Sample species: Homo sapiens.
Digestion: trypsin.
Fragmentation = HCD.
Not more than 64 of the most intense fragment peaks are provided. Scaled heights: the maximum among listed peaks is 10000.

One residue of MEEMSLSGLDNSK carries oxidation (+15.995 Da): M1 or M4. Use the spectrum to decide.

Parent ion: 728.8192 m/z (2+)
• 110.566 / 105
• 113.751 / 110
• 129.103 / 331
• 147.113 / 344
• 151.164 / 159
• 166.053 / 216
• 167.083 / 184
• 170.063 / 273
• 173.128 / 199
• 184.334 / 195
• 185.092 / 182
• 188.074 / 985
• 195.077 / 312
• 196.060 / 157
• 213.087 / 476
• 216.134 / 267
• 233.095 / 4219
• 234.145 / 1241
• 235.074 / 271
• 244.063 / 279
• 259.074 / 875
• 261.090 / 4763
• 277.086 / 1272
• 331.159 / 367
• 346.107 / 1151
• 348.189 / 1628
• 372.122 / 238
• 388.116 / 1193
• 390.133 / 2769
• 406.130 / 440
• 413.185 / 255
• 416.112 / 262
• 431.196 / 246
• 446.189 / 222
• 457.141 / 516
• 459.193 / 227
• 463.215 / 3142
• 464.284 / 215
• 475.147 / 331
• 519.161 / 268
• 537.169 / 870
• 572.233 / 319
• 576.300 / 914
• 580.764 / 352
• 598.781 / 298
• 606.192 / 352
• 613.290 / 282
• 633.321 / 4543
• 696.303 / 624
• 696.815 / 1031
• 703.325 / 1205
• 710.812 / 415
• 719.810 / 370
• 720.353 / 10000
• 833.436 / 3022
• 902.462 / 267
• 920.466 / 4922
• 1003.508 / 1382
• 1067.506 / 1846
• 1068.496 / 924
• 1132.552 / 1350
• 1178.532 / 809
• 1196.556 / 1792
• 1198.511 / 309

The site of modification is M4; the peptide is MEEM[Oxidation]SLSGLDNSK. Ion(s) b_2 at 261.090, b_3 at 390.133 and y_10 at 1067.506: match for M4, no match for M1.

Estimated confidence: almost certain, 99%
Ion assignments: y_7 720.353, y_9 920.466, b_2 261.090, y_6 633.321, a_2 233.095, y_4 463.215, y_8 833.436, b_3 390.133, y_10 1067.506, y_11 1196.556, y_3 348.189, y_10-64 1003.508, y_11-64 1132.552, int EM[Oxidation] 277.086, y_2 234.145, y_7-17 703.325, int EEM[Oxidation]-18 388.116, y_5 576.300, int EM[Oxidation]-18 259.074, b_4 537.169, y_11-18 1178.532, int EEM[Oxidation] 406.130, p-18(2+) 719.810, y_3-17 331.159, b_5-18 606.192, y_1 147.113, y_1-18 129.103, y_11(2+) 598.781, int M[Oxidation]S 235.074, b_4-18 519.161, y_9-18 902.462, y_2-18 216.134, b_3-18 372.122, y_4-17 446.189